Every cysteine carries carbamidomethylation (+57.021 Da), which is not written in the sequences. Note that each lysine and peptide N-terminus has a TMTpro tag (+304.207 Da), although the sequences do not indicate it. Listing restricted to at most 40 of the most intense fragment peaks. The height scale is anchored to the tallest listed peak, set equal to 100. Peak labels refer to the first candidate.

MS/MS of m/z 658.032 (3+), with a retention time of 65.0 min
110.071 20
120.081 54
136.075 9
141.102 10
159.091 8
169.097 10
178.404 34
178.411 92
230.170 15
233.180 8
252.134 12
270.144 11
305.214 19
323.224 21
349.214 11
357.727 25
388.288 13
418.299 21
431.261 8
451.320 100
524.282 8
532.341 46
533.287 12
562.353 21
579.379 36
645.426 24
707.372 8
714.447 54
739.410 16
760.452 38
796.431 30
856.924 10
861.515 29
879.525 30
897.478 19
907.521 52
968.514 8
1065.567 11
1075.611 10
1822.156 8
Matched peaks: 120.081 (imm F) | 141.102 (internal PA-CO) | 169.097 (internal PA) | 252.134 (internal PAT-H2O) | 270.144 (internal PAT) | 305.214 (intact tag) | 418.299 (b1) | 451.320 (y1) | 524.282 (y7-H2O++) | 532.341 (b2) | 533.287 (y7++) | 562.353 (y2-NH3) | 579.379 (y2) | 645.426 (b3) | 739.410 (y3) | 760.452 (b4) | 796.431 (y4) | 879.525 (a5) | 897.478 (y5) | 907.521 (b5) | 968.514 (y6) | 1065.567 (y7) | 1075.611 (b7)
Hits: {"LNIS[Formyl]FPATGCQK": 0.90}
Mods: formylation on S4; Intensity explained: 61%; Bonds covered: 11 of 11; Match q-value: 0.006; Source protein: Small ribosomal subunit protein eS6 (RPS6, P62753); Location: 3-14; Species: Homo sapiens; Residues whose order the peaks leave open: none

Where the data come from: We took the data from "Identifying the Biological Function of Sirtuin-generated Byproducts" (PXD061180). Sample origin: Homo sapiens. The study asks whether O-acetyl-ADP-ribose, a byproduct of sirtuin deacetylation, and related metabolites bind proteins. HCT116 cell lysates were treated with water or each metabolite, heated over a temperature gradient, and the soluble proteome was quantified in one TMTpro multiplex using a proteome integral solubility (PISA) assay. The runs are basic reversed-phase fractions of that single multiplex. Sample conditions: strain: HCT116; material: cell lysate; extract: soluble fraction after 48-58 °C heat gradient; multiplexed treatments: water control, O-acetyl-ADP-ribose, ADP-ribose, nicotinamide, NAD, AMP (1 mM each). Proteolysis: trypsin. Fragmentation: HCD; instrument: Orbitrap Fusion Lumos.